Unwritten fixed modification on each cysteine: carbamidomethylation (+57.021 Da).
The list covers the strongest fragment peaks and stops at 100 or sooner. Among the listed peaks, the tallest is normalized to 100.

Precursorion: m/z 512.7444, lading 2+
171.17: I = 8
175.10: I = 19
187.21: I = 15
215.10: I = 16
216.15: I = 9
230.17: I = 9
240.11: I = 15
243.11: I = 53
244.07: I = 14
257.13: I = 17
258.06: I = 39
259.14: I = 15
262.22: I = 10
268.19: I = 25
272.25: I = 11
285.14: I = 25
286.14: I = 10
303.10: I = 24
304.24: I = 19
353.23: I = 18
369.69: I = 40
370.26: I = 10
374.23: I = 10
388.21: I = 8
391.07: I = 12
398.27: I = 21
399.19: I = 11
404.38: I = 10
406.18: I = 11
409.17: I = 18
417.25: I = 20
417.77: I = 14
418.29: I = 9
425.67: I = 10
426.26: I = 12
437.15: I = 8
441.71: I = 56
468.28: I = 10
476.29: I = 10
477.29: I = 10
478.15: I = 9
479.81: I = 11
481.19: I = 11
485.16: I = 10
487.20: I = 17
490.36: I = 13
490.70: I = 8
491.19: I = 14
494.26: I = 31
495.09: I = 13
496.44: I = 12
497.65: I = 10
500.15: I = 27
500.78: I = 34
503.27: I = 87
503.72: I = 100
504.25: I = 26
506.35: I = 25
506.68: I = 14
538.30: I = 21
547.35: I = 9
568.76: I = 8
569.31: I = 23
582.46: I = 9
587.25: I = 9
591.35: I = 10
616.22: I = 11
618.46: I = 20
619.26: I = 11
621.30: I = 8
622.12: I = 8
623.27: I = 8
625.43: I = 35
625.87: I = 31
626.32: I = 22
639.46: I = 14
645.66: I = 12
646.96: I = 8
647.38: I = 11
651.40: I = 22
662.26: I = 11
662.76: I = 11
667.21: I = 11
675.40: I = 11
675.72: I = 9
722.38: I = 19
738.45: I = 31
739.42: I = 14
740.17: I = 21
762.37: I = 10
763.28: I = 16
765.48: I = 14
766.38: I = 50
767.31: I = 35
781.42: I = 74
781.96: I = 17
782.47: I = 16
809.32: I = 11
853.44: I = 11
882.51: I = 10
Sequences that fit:
1. AACALEFSR (0.99)
Molecular formula: C43H69N13O14S
Theoretical neutral mass: 1023.4808 Da
Mass error: -6.4 ppm
Cleavages seen: 7 of 8
From protein: Aminotransferase class I/classII large domain-containing protein (AB1Y20_015184, A0AB34JXQ1)
Measured neutral mass: 1023.474 Da
Order not shown by the fragments: none
Ions assigned:
503.72	prec-H2O^2
441.71	y7^2
285.14	b3-H2O
303.10	b3
651.40	y5
538.30	y4
722.38	y6
175.10	y1
409.17	y3
487.20	b5
763.28	b7
616.22	b6
882.51	y7
262.22	y2
374.23	b4

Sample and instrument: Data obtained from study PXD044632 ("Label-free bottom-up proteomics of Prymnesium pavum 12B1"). The sample was obtained from Prymnesium parvum. Recorded for this sample: strain: 12B1; material: lyophilized cell pellet; extract: tryptic peptides (urea/SDS lysate). The peptides come from proteins digested with trypsin. Instrument used: Orbitrap Fusion. Fragmentation used: CID. Low-resolution MS/MS; allow 0.5 m/z on fragment masses.